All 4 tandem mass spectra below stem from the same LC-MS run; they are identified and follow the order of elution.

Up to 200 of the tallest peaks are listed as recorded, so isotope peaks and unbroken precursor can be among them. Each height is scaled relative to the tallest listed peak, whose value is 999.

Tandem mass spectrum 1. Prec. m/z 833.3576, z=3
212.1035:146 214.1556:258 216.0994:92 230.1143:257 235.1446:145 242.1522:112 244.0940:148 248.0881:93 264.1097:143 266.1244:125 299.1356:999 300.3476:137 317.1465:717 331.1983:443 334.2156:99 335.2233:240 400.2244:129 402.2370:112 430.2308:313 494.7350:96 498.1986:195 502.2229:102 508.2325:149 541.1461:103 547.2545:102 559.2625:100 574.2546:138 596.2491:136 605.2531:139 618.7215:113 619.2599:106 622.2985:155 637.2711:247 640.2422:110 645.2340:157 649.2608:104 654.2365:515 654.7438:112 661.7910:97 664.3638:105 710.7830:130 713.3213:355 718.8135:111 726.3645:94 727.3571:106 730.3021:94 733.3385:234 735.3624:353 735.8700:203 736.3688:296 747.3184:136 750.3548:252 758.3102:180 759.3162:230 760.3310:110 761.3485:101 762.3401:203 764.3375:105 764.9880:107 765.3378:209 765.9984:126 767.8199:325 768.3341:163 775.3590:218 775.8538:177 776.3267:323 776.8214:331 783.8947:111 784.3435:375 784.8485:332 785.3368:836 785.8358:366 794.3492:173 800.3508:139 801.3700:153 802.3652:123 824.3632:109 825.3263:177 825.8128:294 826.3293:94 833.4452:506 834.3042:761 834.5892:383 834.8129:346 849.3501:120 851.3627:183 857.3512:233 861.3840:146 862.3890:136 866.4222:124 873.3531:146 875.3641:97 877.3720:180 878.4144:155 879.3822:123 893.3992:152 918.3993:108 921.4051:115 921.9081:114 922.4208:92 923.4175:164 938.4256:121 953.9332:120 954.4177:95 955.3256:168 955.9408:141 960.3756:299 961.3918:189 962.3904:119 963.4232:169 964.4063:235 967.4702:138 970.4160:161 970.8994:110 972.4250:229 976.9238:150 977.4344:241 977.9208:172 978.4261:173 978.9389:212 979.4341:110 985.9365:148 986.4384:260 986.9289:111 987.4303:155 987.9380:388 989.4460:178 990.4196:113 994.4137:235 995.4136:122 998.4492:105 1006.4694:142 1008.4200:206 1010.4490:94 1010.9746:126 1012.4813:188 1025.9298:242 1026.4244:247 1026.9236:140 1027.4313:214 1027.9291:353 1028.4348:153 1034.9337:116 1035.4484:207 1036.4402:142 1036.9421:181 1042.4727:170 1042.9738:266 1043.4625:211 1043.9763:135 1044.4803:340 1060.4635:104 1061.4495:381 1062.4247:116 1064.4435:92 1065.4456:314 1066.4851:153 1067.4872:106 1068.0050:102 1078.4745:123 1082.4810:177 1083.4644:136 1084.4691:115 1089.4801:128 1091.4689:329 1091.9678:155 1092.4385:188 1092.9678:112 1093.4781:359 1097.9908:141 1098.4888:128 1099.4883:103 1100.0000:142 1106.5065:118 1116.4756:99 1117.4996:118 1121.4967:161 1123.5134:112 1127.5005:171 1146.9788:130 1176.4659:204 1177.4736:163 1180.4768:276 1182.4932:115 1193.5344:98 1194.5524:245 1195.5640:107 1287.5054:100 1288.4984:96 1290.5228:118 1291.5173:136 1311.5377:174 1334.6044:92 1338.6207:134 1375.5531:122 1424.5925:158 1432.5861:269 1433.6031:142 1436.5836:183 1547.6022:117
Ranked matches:
#1 STQIENQHQGAQDTSDLM(ox)S(ph)PSK [confident, 98%]
Assignments: 299.1356 b3-H2O; 317.1465 b3; 331.1983 y3; 400.2244 y4-H3PO4; 402.2370 a4; 430.2308 b4; 498.1986 y4; 547.2545 y5-H3PO4; 645.2340 y5; 758.3102 y6; 761.3485 b14-NH3^2; 775.3590 y7-H3PO4; 784.3435 b7-NH3; 800.3508 y15-H3PO4^2; 801.3700 b7; 849.3501 y15^2; 873.3531 y7; 918.3993 b17-H2O^2; 921.4051 b8-NH3; 938.4256 b8; 960.3756 y8; 961.3918 y17-H2O^2; 970.4160 y17^2; 985.9365 y18-H3PO4^2; 986.4384 y18-H3PO4^2 13C; 1025.9298 y18-H2O^2; 1026.4244 y18-H2O^2 13C; 1026.9236 y18-H2O^2 13C2; 1027.4313 y18-H2O^2 13C3; 1034.9337 y18^2; 1035.4484 b19-H3PO4^2; 1042.4727 y19-H3PO4^2; 1042.9738 y19-H3PO4^2 13C; 1066.4851 b9; 1067.4872 b9 13C; 1078.4745 y10-H3PO4; 1091.4689 y19^2; 1091.9678 y19^2 13C; 1106.5065 b10-NH3; 1123.5134 b10; 1127.5005 b21-H3PO4^2; 1146.9788 y20-NH3^2; 1176.4659 y10; 1177.4736 y10 13C; 1194.5524 b11; 1195.5640 b11 13C; 1287.5054 y11-NH3; 1288.4984 y11-NH3 13C; 1334.6044 y13-H3PO4; 1375.5531 y12; 1432.5861 y13

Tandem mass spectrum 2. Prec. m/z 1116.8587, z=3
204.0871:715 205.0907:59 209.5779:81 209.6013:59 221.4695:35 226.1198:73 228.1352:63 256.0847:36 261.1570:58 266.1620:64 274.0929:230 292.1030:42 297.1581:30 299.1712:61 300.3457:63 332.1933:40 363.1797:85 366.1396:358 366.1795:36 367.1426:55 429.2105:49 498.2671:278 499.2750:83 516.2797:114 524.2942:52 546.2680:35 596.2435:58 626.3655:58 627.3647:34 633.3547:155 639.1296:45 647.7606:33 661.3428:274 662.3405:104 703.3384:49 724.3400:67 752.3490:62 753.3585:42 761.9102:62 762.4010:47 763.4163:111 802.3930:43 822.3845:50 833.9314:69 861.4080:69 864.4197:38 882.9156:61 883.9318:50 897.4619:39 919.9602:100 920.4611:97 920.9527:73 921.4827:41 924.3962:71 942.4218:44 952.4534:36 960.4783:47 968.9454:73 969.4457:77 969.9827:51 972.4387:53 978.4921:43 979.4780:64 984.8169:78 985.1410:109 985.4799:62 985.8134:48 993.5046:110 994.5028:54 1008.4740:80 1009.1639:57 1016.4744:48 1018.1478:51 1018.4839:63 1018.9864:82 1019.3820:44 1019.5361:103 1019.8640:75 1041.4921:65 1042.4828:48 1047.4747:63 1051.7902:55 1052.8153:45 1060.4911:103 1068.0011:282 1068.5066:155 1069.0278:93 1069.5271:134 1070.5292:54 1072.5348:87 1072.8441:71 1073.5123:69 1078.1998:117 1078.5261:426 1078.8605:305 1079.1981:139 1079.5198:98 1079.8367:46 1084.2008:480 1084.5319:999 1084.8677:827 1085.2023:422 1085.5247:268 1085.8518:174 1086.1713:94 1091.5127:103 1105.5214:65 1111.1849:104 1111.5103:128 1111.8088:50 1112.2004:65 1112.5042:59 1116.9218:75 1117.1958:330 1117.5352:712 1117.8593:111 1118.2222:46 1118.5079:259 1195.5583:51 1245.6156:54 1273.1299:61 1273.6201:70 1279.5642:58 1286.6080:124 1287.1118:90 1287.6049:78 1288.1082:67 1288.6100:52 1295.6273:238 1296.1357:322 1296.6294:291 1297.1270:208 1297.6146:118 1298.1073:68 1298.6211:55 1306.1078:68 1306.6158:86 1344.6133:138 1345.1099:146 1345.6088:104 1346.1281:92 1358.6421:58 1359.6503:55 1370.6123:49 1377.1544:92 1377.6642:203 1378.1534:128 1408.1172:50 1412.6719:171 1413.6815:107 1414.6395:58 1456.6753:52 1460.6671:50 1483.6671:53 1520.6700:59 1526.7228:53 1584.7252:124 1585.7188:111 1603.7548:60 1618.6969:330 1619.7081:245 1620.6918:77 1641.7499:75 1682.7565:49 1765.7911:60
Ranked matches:
#1 LNAPQHPPVDVEDGDGSSQSSSALVHKPS(ph)ANK [probable, 90%]
Assignments: 228.1352 b2; 261.1570 y2; 297.1581 internal-APQ; 299.1712 b3; 332.1933 y3; 363.1797 internal-PQH; 498.2671 y5-H3PO4; 499.2750 y5-H3PO4 13C; 596.2435 y5; 626.3655 y6-H3PO4; 627.3647 y6-H3PO4 13C; 661.3428 b6; 662.3405 b6 13C; 703.3384 y13^2; 724.3400 y6; 761.9102 y15-H3PO4^2; 763.4163 y7-H3PO4; 833.9314 y17-H3PO4^2; 861.4080 y7; 882.9156 y17^2; 919.9602 y19-H3PO4^2; 920.4611 y19-H3PO4^2 13C; 960.4783 y8; 968.9454 y19^2; 969.4457 y19^2 13C; 972.4387 b19^2; 1069.5271 b10; 1070.5292 b10 13C; 1084.2008 precursor-H3PO4^3; 1084.5319 precursor-H3PO4^3 13C; 1084.8677 precursor-H3PO4^3 13C2; 1085.2023 precursor-H3PO4^3 13C3; 1091.5127 y22-H3PO4^2; 1111.1849 precursor-NH3^3; 1111.5103 precursor-NH3^3 13C; 1295.6273 y26-H3PO4^2; 1296.1357 y26-H3PO4^2 13C; 1296.6294 y26-H3PO4^2 13C2; 1297.1270 y26-H3PO4^2 13C3; 1344.6133 y26^2; 1345.1099 y26^2 13C; 1345.6088 y26^2 13C2; 1377.1544 b27^2; 1377.6642 b27^2 13C; 1412.6719 b13; 1413.6815 b13 13C; 1584.7252 b15; 1585.7188 b15 13C; 1603.7548 y15-NH3; 1641.7499 b16

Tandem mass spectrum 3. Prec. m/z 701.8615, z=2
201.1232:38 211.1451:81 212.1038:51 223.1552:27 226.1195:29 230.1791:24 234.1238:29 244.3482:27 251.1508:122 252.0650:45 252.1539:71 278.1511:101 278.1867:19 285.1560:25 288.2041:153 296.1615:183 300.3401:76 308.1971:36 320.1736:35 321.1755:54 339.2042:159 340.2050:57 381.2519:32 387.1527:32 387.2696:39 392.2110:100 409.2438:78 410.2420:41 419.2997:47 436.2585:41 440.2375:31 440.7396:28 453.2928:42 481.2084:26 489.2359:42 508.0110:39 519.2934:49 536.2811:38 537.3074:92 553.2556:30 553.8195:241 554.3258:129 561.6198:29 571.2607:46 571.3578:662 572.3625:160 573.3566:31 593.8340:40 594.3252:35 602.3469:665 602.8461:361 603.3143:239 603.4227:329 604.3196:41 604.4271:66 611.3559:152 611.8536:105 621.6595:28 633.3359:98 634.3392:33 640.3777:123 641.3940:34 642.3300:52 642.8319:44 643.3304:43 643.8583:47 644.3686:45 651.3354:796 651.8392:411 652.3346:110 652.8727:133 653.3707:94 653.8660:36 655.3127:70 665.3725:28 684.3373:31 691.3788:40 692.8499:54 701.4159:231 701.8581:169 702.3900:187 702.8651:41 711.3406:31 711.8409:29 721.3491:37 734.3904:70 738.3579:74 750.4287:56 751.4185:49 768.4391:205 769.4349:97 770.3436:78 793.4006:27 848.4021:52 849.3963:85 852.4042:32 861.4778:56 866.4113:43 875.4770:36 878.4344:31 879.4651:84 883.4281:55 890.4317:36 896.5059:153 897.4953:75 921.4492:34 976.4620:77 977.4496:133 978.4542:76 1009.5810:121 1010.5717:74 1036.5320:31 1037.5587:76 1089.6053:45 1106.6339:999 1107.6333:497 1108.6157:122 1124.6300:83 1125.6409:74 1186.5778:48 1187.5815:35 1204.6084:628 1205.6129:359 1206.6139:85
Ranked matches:
#1 TPPLQQS(ph)PSVIR [confident, 99%]
Assignments: 211.1451 internal-PL; 278.1511 b3-H2O; 288.2041 y2; 296.1615 b3; 308.1971 internal-PPL; 339.2042 internal-PLQ; 340.2050 internal-PLQ 13C; 381.2519 a4; 387.2696 y3; 409.2438 b4; 436.2585 internal-PPLQ; 489.2359 y8-NH3^2; 519.2934 b5-H2O; 537.3074 b5; 553.8195 y10-H3PO4^2; 554.3258 y10-H3PO4^2 13C; 571.3578 y5; 572.3625 y5 13C; 602.3469 y11-H3PO4^2; 602.8461 y11-H3PO4^2 13C; 640.3777 y6-H3PO4; 642.3300 y11-H2O^2; 642.8319 y11-H2O^2 13C; 643.3304 y11-H2O^2 13C2; 651.3354 y11^2; 651.8392 y11^2 13C; 652.8727 precursor-H3PO4^2; 653.3707 precursor-H3PO4^2 13C; 665.3725 b6; 692.8499 precursor-H2O^2; 701.8581 precursor^2; 734.3904 b7-H3PO4; 738.3579 y6; 768.4391 y7-H3PO4; 848.4021 y7-H2O; 849.3963 y7-NH3; 866.4113 y7; 896.5059 y8-H3PO4; 976.4620 y8-H2O; 977.4496 y8-NH3; 978.4542 y8-NH3 13C; 1009.5810 y9-H3PO4; 1106.6339 y10-H3PO4; 1107.6333 y10-H3PO4 13C; 1204.6084 y10; 1205.6129 y10 13C; 1206.6139 y10 13C2

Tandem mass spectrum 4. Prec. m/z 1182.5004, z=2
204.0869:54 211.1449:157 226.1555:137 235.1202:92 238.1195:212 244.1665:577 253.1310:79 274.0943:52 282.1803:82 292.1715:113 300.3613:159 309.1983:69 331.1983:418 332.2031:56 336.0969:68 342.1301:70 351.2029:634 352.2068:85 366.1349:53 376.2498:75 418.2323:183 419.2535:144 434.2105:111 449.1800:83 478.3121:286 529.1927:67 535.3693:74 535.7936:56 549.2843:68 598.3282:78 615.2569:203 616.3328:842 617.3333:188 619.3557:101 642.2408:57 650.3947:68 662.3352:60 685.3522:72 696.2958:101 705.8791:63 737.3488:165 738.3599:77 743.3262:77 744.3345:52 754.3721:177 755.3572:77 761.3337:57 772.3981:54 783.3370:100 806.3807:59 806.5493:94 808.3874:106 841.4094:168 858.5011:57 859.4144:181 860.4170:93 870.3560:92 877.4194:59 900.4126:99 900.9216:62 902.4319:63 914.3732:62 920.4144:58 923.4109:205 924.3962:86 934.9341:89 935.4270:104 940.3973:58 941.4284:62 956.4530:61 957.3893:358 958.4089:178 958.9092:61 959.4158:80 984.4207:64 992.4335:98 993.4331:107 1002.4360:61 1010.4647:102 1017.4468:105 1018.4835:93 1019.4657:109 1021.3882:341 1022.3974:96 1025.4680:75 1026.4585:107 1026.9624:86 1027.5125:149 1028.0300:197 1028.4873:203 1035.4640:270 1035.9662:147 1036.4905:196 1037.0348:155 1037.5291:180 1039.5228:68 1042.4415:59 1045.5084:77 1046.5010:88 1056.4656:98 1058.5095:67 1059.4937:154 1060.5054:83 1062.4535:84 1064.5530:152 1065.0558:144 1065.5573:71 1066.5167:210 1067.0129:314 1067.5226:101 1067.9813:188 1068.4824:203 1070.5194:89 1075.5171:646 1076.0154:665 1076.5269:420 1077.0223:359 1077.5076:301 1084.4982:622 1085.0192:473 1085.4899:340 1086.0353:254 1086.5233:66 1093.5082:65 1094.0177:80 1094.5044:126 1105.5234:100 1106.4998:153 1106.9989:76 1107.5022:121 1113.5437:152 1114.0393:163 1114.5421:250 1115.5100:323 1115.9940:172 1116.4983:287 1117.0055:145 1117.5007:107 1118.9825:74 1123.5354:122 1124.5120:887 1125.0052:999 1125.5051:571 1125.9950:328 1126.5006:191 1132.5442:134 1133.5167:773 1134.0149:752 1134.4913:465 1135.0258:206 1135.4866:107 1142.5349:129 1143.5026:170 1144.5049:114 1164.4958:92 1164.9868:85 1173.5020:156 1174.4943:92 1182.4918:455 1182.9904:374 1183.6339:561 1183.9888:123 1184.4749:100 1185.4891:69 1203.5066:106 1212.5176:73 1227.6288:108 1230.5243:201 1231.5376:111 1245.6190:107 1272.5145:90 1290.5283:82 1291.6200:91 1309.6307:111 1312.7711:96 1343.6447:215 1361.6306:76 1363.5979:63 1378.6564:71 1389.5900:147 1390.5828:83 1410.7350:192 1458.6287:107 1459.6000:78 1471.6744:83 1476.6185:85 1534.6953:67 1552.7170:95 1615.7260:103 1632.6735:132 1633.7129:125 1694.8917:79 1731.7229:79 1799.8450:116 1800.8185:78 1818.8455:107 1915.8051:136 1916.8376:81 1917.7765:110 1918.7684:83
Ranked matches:
#1 LPAS(ph)PSGSEDLSSVSSS(ph)PTSSPK [probable, 95%]
Assignments: 211.1449 b2; 226.1555 y2-H2O; 244.1665 y2; 282.1803 b3; 331.1983 y3; 332.2031 y3 13C; 336.0969 internal-PAS(ph); 351.2029 b4-H3PO4; 352.2068 b4-H3PO4 13C; 418.2323 y4; 449.1800 b4; 598.3282 y6-H2O; 615.2569 b6-H2O; 616.3328 y6; 617.3333 y6 13C; 685.3522 y7-H3PO4; 772.3981 y8-H3PO4; 783.3370 y7; 808.3874 b9-H3PO4; 859.4144 y9-H3PO4; 860.4170 y9-H3PO4 13C; 870.3560 y8; 923.4109 b10-H3PO4; 957.3893 y9; 958.4089 y19^2; 958.9092 y19^2 13C; 959.4158 y19^2 13C2; 1021.3882 b10; 1022.3974 b10 13C; 1036.4905 b11-H3PO4; 1045.5084 y11-H3PO4; 1056.4656 y10; 1123.5354 b12-H3PO4; 1132.5442 y12-H3PO4; 1133.5167 precursor-H3PO4^2; 1134.0149 precursor-H3PO4^2 13C; 1134.4913 b11; 1135.4866 b11 13C; 1143.5026 y11; 1144.5049 y11 13C; 1173.5020 precursor-H2O^2; 1203.5066 b12-H2O; 1212.5176 y12-H2O; 1230.5243 y12; 1231.5376 y12 13C; 1245.6190 y13-H3PO4; 1290.5283 b13-H2O; 1309.6307 b14-H3PO4; 1389.5900 b14-H2O; 1390.5828 b14-H2O 13C; 1458.6287 y14; 1476.6185 b15-H2O; 1731.7229 y17; 1915.8051 y19

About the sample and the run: Species: Homo sapiens. Sample conditions: strain: Jurkat (CD22BBz CAR clone) co-incubated with NALM6; material: cells; time: 15 min co-incubation; extract: phosphopeptides (TiO2 and Fe-NTA enrichment); fraction: high pH fraction 11. The proteins had been digested by trypsin. The measurements used Q Exactive HF-X as the mass spectrometer and HCD for fragmentation.